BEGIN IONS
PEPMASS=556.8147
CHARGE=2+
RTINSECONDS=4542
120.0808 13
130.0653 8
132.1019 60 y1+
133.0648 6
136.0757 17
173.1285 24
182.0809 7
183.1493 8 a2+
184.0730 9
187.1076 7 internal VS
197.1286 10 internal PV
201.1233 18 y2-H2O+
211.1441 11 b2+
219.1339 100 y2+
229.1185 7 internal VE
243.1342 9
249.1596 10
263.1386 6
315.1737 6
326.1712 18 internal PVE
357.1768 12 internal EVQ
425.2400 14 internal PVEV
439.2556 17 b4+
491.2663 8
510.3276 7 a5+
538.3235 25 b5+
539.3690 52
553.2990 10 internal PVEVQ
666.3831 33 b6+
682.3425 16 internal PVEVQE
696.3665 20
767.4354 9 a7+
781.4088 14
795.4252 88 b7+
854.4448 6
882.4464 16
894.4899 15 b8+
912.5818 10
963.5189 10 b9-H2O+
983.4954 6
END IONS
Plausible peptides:
1) LPVEVQEVSL - 95%
PTMs: none
Molecular formula: C50H85N11O17
Monoisotopic mass: 1111.6125 Da
Error: +2.1 ppm
Explained intensity: 67%
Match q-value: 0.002
Source protein: Regulation of nuclear pre-mRNA domain-containing protein 1A (RPRD1A, Q96P16)
Species: Homo sapiens
Order not shown by the fragments: L1-P2, V3-E4

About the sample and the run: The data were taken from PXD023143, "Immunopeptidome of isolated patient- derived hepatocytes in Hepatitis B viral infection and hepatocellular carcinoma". In terms of species, the sample is from Homo sapiens. Conditions of this sample: extract: HLA-I bound peptides (immunoprecipitation). Sample preparation did not include digestion with a protease. The instrument was Orbitrap Fusion Lumos, and the fragmentation method was HCD.